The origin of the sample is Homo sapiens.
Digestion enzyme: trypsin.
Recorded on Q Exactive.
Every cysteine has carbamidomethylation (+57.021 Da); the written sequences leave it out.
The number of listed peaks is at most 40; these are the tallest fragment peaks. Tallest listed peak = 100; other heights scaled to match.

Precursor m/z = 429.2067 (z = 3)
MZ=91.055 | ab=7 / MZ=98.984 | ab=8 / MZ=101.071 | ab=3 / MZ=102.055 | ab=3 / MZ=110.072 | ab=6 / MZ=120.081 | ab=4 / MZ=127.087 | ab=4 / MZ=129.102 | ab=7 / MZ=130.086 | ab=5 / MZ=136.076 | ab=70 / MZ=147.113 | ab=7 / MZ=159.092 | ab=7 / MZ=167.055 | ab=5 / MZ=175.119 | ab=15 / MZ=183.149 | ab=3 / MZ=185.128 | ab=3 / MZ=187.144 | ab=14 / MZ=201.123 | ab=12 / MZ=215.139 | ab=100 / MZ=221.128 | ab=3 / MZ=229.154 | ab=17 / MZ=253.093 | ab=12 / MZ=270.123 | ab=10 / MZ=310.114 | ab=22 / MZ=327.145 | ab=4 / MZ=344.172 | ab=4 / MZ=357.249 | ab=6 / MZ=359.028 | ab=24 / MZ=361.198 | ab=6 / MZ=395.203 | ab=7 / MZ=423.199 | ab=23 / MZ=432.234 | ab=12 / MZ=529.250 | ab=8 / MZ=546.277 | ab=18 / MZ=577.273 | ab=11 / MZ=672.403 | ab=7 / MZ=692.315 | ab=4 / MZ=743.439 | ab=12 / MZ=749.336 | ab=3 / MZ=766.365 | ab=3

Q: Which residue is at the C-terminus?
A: Arginine (R).

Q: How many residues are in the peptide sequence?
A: The peptide is 11 residues long.

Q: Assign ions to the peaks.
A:
immonium H 110.072
immonium Y 136.076
immonium W 159.092
y1 175.119
b2 253.093
b3 310.114
y2-NH3 344.172
y2 361.198
a4 395.203
b4 423.199
y3 432.234
y4-NH3 529.250
y4 546.277
b6 577.273
y5-NH3 692.315
y6-NH3 749.336
y6 766.365

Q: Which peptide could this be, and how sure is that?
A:
1) DHGLPGYNAWR	99%

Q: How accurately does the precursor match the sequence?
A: Calculated m/z 429.2073 implies an error of -1.3 ppm.

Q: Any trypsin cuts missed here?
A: None were missed.

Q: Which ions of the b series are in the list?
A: b2, b3, b4 and b6.